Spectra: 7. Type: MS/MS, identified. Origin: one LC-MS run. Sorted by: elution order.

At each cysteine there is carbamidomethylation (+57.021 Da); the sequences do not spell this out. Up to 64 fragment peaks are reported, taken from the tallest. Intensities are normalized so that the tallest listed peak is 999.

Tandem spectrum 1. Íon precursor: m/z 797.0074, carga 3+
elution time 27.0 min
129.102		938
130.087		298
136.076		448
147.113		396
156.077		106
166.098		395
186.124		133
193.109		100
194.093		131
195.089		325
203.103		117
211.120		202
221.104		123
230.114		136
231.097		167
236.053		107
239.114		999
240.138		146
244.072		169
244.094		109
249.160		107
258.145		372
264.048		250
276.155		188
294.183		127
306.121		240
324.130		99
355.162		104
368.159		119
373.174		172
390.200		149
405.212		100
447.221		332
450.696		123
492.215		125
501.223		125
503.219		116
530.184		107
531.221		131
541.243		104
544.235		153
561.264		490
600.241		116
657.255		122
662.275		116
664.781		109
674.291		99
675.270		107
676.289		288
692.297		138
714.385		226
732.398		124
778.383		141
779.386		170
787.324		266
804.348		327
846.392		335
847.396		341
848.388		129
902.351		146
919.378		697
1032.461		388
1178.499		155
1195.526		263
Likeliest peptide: HTEYSGKDM(ox)QYIDQDNGNEK with an M+1 precursor (confident)
Peaks accounted for:
129.102		938 <y1-H2O>
130.087		298 <y1-NH3>
136.076		448 <Y immonium>
147.113		396 <y1>
156.077		106 <unknown>
166.098		395 <unknown>
186.124		133 <int GK>
193.109		100 <unknown>
194.093		131 <unknown>
195.089		325 <unknown>
203.103		117 <int TE-CO>
211.120		202 <a2>
221.104		123 <b2-H2O>
230.114		136 <unknown>
231.097		167 <int TE>
236.053		107 <unknown>
239.114		999 <b2>
240.138		146 <unknown>
244.072		169 <unknown>
244.094		109 <int DQ>
249.160		107 <unknown>
258.145		372 <y2-H2O>
264.048		250 <unknown>
276.155		188 <y2>
294.183		127 <unknown>
306.121		240 <unknown>
324.130		99 <unknown>
355.162		104 <unknown>
368.159		119 <b3>
373.174		172 <y3-NH3>
390.200		149 <y3>
405.212		100 <int QYI>
447.221		332 <y4>
450.696		123 <b8-H2O 2+>
492.215		125 <unknown>
501.223		125 <unknown>
503.219		116 <unknown>
530.184		107 <unknown>
531.221		131 <b4>
541.243		104 <unknown>
544.235		153 <y5-NH3>
561.264		490 <y5>
600.241		116 <b5-H2O>
657.255		122 <unknown>
662.275		116 <unknown>
664.781		109 <unknown>
674.291		99 <y17 3+>
675.270		107 <b6>
676.289		288 <y6>
692.297		138 <unknown>
714.385		226 <unknown>
732.398		124 <unknown>
778.383		141 <unknown>
779.386		170 <unknown>
787.324		266 <y7-NH3>
804.348		327 <y7>
846.392		335 <unknown>
847.396		341 <unknown>
848.388		129 <unknown>
902.351		146 <y8-NH3>
919.378		697 <y8>
1032.461		388 <y9>
1178.499		155 <y10-NH3>
1195.526		263 <y10>

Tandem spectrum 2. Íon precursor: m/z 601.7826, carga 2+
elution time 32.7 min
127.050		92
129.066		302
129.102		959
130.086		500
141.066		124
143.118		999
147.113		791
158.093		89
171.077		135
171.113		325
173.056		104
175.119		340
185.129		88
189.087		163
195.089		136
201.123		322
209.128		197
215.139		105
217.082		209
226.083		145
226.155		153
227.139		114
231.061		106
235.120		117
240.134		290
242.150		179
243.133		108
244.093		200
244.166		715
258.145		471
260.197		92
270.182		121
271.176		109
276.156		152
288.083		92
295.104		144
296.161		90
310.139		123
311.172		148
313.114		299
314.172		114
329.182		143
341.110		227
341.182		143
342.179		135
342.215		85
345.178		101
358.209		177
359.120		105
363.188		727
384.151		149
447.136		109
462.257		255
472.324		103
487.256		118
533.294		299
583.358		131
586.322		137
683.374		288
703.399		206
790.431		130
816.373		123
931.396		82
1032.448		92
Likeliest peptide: GITDDDVENPK (confident)
Peaks accounted for:
127.050		92 <unknown>
129.066		302 <unknown>
129.102		959 <y1-H2O>
130.086		500 <y1-NH3>
141.066		124 <unknown>
143.118		999 <a2>
147.113		791 <y1>
158.093		89 <unknown>
171.077		135 <unknown>
171.113		325 <b2>
173.056		104 <unknown>
175.119		340 <unknown>
185.129		88 <unknown>
189.087		163 <unknown>
195.089		136 <unknown>
201.123		322 <unknown>
209.128		197 <unknown>
215.139		105 <unknown>
217.082		209 <unknown>
226.083		145 <unknown>
226.155		153 <y2-H2O>
227.139		114 <y2-NH3>
231.061		106 <unknown>
235.120		117 <unknown>
240.134		290 <unknown>
242.150		179 <unknown>
243.133		108 <unknown>
244.093		200 <unknown>
244.166		715 <y2>
258.145		471 <unknown>
260.197		92 <unknown>
270.182		121 <unknown>
271.176		109 <unknown>
276.156		152 <unknown>
288.083		92 <unknown>
295.104		144 <unknown>
296.161		90 <unknown>
310.139		123 <unknown>
311.172		148 <unknown>
313.114		299 <unknown>
314.172		114 <unknown>
329.182		143 <unknown>
341.110		227 <unknown>
341.182		143 <y3-NH3>
342.179		135 <unknown>
342.215		85 <unknown>
345.178		101 <unknown>
358.209		177 <y3>
359.120		105 <unknown>
363.188		727 <unknown>
384.151		149 <unknown>
447.136		109 <int TDDD>
462.257		255 <unknown>
472.324		103 <unknown>
487.256		118 <y4>
533.294		299 <unknown>
583.358		131 <unknown>
586.322		137 <y5>
683.374		288 <unknown>
703.399		206 <unknown>
790.431		130 <unknown>
816.373		123 <y7>
931.396		82 <y8>
1032.448		92 <y9>

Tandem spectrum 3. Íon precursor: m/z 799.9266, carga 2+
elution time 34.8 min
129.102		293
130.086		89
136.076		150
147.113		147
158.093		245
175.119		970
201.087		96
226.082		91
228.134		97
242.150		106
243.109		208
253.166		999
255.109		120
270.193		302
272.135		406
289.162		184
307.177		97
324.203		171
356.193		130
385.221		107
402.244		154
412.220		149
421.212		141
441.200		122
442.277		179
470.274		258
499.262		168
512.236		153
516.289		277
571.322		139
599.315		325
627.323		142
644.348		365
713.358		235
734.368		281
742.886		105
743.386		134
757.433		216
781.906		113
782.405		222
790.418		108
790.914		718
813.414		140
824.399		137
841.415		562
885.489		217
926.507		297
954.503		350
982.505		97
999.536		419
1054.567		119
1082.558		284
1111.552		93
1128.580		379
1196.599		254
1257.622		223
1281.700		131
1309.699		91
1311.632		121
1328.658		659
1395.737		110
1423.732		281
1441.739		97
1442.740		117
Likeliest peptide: IRAEENQIQNLNR with an M+1 precursor (confident)
Peaks accounted for:
129.102		293 <unknown>
130.086		89 <unknown>
136.076		150 <unknown>
147.113		147 <unknown>
158.093		245 <y1-NH3>
175.119		970 <y1>
201.087		96 <int AE>
226.082		91 <unknown>
228.134		97 <int NL>
242.150		106 <int QI>
243.109		208 <int NQ>
253.166		999 <b2-NH3>
255.109		120 <unknown>
270.193		302 <b2>
272.135		406 <y2-NH3>
289.162		184 <y2>
307.177		97 <unknown>
324.203		171 <b3-NH3>
356.193		130 <int NQI>
385.221		107 <y3-NH3>
402.244		154 <y3>
412.220		149 <unknown>
421.212		141 <b7 2+>
441.200		122 <unknown>
442.277		179 <a4>
470.274		258 <b4>
499.262		168 <y4-NH3>
512.236		153 <unknown>
516.289		277 <y4>
571.322		139 <a5>
599.315		325 <b5>
627.323		142 <y5-NH3>
644.348		365 <y5>
713.358		235 <b6>
734.368		281 <y12-NH3 2+>
742.886		105 <y12 2+>
743.386		134 <y12 2+ isotope>
757.433		216 <y6>
781.906		113 <unknown>
782.405		222 <unknown>
790.418		108 <p-H2O 2+>
790.914		718 <p-NH3 2+>
813.414		140 <unknown>
824.399		137 <unknown>
841.415		562 <b7>
885.489		217 <y7>
926.507		297 <a8>
954.503		350 <b8>
982.505		97 <y8-NH3>
999.536		419 <y8>
1054.567		119 <a9>
1082.558		284 <b9>
1111.552		93 <y9-NH3>
1128.580		379 <y9>
1196.599		254 <b10>
1257.622		223 <y10>
1281.700		131 <a11>
1309.699		91 <b11>
1311.632		121 <y11-NH3>
1328.658		659 <y11>
1395.737		110 <a12>
1423.732		281 <b12>
1441.739		97 <unknown>
1442.740		117 <unknown>

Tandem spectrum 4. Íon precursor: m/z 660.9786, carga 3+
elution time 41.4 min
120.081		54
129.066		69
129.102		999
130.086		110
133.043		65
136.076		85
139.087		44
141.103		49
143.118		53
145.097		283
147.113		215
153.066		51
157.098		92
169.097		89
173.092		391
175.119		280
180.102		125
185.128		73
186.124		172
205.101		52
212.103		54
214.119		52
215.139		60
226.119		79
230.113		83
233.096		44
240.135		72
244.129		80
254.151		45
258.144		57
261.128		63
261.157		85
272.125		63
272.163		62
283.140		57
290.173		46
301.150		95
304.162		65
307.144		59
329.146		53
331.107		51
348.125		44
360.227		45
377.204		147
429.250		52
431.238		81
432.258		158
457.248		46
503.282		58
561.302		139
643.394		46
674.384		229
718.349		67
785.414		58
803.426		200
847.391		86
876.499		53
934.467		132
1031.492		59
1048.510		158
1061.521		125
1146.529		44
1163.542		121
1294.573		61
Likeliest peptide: GKDGVGATMDNMELEKER with an M+1 precursor (confident)
Peaks accounted for:
120.081		54 <unknown>
129.066		69 <unknown>
129.102		999 <unknown>
130.086		110 <unknown>
133.043		65 <unknown>
136.076		85 <unknown>
139.087		44 <unknown>
141.103		49 <unknown>
143.118		53 <unknown>
145.097		283 <unknown>
147.113		215 <unknown>
153.066		51 <unknown>
157.098		92 <unknown>
169.097		89 <b2-NH3>
173.092		391 <unknown>
175.119		280 <y1>
180.102		125 <unknown>
185.128		73 <unknown>
186.124		172 <b2>
205.101		52 <unknown>
212.103		54 <int GAT-H2O>
214.119		52 <int GVG>
215.139		60 <unknown>
226.119		79 <unknown>
230.113		83 <int GAT>
233.096		44 <unknown>
240.135		72 <unknown>
244.129		80 <unknown>
254.151		45 <unknown>
258.144		57 <unknown>
261.128		63 <unknown>
261.157		85 <unknown>
272.125		63 <int DGV>
272.163		62 <unknown>
283.140		57 <b3-H2O>
290.173		46 <unknown>
301.150		95 <b3>
304.162		65 <y2>
307.144		59 <unknown>
329.146		53 <int DGVG>
331.107		51 <unknown>
348.125		44 <int TMD>
360.227		45 <unknown>
377.204		147 <unknown>
429.250		52 <unknown>
431.238		81 <unknown>
432.258		158 <y3>
457.248		46 <unknown>
503.282		58 <unknown>
561.302		139 <y4>
643.394		46 <unknown>
674.384		229 <y5>
718.349		67 <unknown>
785.414		58 <y6-H2O>
803.426		200 <y6>
847.391		86 <unknown>
876.499		53 <unknown>
934.467		132 <y7>
1031.492		59 <y8-NH3>
1048.510		158 <y8>
1061.521		125 <unknown>
1146.529		44 <unknown>
1163.542		121 <y9>
1294.573		61 <y10>

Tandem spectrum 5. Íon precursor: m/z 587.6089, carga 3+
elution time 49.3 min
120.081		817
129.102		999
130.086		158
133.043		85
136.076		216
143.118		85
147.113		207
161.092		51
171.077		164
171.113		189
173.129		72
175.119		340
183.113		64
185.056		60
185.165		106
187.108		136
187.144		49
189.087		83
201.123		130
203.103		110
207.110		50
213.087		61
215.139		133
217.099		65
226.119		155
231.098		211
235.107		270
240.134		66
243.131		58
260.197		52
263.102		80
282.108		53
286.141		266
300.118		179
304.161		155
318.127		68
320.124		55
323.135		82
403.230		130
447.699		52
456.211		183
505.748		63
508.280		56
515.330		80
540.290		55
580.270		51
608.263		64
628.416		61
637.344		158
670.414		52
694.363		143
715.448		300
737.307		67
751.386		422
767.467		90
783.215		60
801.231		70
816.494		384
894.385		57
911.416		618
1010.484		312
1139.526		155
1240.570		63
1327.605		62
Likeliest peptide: IGDFSTEVCGGPHVER with an M+1 precursor (confident)
Peaks accounted for:
120.081		817 <F immonium>
129.102		999 <unknown>
130.086		158 <unknown>
133.043		85 <C(cam) immonium>
136.076		216 <unknown>
143.118		85 <a2>
147.113		207 <unknown>
161.092		51 <int ST-CO>
171.077		164 <int ST-H2O>
171.113		189 <b2>
173.129		72 <unknown>
175.119		340 <y1>
183.113		64 <unknown>
185.056		60 <unknown>
185.165		106 <unknown>
187.108		136 <unknown>
187.144		49 <unknown>
189.087		83 <int ST>
201.123		130 <unknown>
203.103		110 <int TE-CO>
207.110		50 <unknown>
213.087		61 <int TE-H2O>
215.139		133 <unknown>
217.099		65 <int FS-H2O>
226.119		155 <unknown>
231.098		211 <int TE>
235.107		270 <int FS>
240.134		66 <unknown>
243.131		58 <unknown>
260.197		52 <unknown>
263.102		80 <int DF>
282.108		53 <unknown>
286.141		266 <b3>
300.118		179 <int STE-H2O>
304.161		155 <y2>
318.127		68 <int STE>
320.124		55 <int GDF>
323.135		82 <unknown>
403.230		130 <y3>
447.699		52 <y8-NH3 2+>
456.211		183 <y8 2+>
505.748		63 <y9 2+>
508.280		56 <unknown>
515.330		80 <unknown>
540.290		55 <y4>
580.270		51 <unknown>
608.263		64 <unknown>
628.416		61 <unknown>
637.344		158 <y5>
670.414		52 <unknown>
694.363		143 <y6>
715.448		300 <unknown>
737.307		67 <unknown>
751.386		422 <y7>
767.467		90 <unknown>
783.215		60 <unknown>
801.231		70 <unknown>
816.494		384 <unknown>
894.385		57 <y8-NH3>
911.416		618 <y8>
1010.484		312 <y9>
1139.526		155 <y10>
1240.570		63 <y11>
1327.605		62 <y12>

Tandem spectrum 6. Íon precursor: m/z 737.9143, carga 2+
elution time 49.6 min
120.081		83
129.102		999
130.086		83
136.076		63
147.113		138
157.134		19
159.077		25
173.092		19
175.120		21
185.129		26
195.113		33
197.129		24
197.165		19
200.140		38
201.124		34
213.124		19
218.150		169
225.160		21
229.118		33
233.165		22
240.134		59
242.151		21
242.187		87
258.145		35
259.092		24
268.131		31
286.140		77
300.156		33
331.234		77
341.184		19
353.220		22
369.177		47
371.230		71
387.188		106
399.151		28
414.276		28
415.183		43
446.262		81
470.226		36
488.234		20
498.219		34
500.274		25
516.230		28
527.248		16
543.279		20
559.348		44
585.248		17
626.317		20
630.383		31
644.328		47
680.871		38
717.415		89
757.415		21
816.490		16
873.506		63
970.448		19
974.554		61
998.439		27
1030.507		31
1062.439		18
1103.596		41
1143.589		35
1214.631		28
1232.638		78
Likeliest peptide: IKEETGVSALDIAK with an M+1 precursor (confident)
Peaks accounted for:
120.081		83 <unknown>
129.102		999 <y1-H2O>
130.086		83 <y1-NH3>
136.076		63 <unknown>
147.113		138 <y1>
157.134		19 <unknown>
159.077		25 <unknown>
173.092		19 <unknown>
175.120		21 <unknown>
185.129		26 <unknown>
195.113		33 <unknown>
197.129		24 <unknown>
197.165		19 <unknown>
200.140		38 <y2-H2O>
201.124		34 <y2-NH3>
213.124		19 <unknown>
218.150		169 <y2>
225.160		21 <b2-NH3>
229.118		33 <unknown>
233.165		22 <unknown>
240.134		59 <int TGV-H2O>
242.151		21 <unknown>
242.187		87 <b2>
258.145		35 <int TGV>
259.092		24 <unknown>
268.131		31 <unknown>
286.140		77 <unknown>
300.156		33 <int ALD>
331.234		77 <y3>
341.184		19 <unknown>
353.220		22 <b3-H2O>
369.177		47 <int KEE-H2O>
371.230		71 <b3>
387.188		106 <int KEE>
399.151		28 <unknown>
414.276		28 <unknown>
415.183		43 <unknown>
446.262		81 <y4>
470.226		36 <unknown>
488.234		20 <int KEET>
498.219		34 <unknown>
500.274		25 <b4>
516.230		28 <unknown>
527.248		16 <unknown>
543.279		20 <unknown>
559.348		44 <y5>
585.248		17 <unknown>
626.317		20 <unknown>
630.383		31 <y6>
644.328		47 <unknown>
680.871		38 <y13 2+>
717.415		89 <y7>
757.415		21 <b7>
816.490		16 <y8>
873.506		63 <y9>
970.448		19 <unknown>
974.554		61 <y10>
998.439		27 <unknown>
1030.507		31 <unknown>
1062.439		18 <unknown>
1103.596		41 <y11>
1143.589		35 <b11>
1214.631		28 <y12-H2O>
1232.638		78 <y12>

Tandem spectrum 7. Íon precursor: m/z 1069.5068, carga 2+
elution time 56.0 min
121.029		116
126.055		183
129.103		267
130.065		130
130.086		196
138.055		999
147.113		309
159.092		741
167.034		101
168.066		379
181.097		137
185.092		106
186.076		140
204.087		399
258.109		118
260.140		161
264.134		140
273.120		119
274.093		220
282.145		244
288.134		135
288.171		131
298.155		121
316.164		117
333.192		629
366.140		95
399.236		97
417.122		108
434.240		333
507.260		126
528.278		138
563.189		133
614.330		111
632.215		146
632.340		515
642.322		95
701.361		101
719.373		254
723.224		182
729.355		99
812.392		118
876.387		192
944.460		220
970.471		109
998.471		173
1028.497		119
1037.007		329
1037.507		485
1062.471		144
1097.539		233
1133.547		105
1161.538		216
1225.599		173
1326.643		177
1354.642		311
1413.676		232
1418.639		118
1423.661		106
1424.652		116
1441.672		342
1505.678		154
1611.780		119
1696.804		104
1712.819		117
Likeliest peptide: RLEENSM(ox)WVQESPTTWK with an M+1 precursor (confident)
Peaks accounted for:
121.029		116 <unknown>
126.055		183 <unknown>
129.103		267 <y1-H2O>
130.065		130 <unknown>
130.086		196 <y1-NH3>
138.055		999 <unknown>
147.113		309 <y1>
159.092		741 <W immonium>
167.034		101 <unknown>
168.066		379 <unknown>
181.097		137 <unknown>
185.092		106 <unknown>
186.076		140 <unknown>
204.087		399 <unknown>
258.109		118 <unknown>
260.140		161 <unknown>
264.134		140 <unknown>
273.120		119 <unknown>
274.093		220 <unknown>
282.145		244 <unknown>
288.134		135 <unknown>
288.171		131 <unknown>
298.155		121 <unknown>
316.164		117 <y2-NH3>
333.192		629 <y2>
366.140		95 <unknown>
399.236		97 <b3>
417.122		108 <unknown>
434.240		333 <y3>
507.260		126 <unknown>
528.278		138 <b4>
563.189		133 <unknown>
614.330		111 <y5-H2O>
632.215		146 <unknown>
632.340		515 <y5>
642.322		95 <b5>
701.361		101 <y6-H2O>
719.373		254 <y6>
723.224		182 <unknown>
729.355		99 <b6>
812.392		118 <b7-CH4SO>
876.387		192 <b7>
944.460		220 <unknown>
970.471		109 <unknown>
998.471		173 <b8-CH4SO>
1028.497		119 <unknown>
1037.007		329 <p-CH4SO 2+>
1037.507		485 <p-CH4SO 2+ isotope>
1062.471		144 <b8>
1097.539		233 <b9-CH4SO>
1133.547		105 <a9>
1161.538		216 <b9>
1225.599		173 <b10-CH4SO>
1326.643		177 <unknown>
1354.642		311 <b11-CH4SO>
1413.676		232 <unknown>
1418.639		118 <b11>
1423.661		106 <unknown>
1424.652		116 <unknown>
1441.672		342 <b12-CH4SO>
1505.678		154 <b12>
1611.780		119 <unknown>
1696.804		104 <unknown>
1712.819		117 <unknown>

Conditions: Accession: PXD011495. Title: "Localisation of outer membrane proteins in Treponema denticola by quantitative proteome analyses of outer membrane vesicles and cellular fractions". The sample was prepared from Treponema denticola ATCC 35405. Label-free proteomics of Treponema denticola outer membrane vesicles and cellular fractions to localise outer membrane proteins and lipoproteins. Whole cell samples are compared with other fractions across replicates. Protease used: trypsin. The mass spectrometer used was Q Exactive, with HCD as the fragmentation method.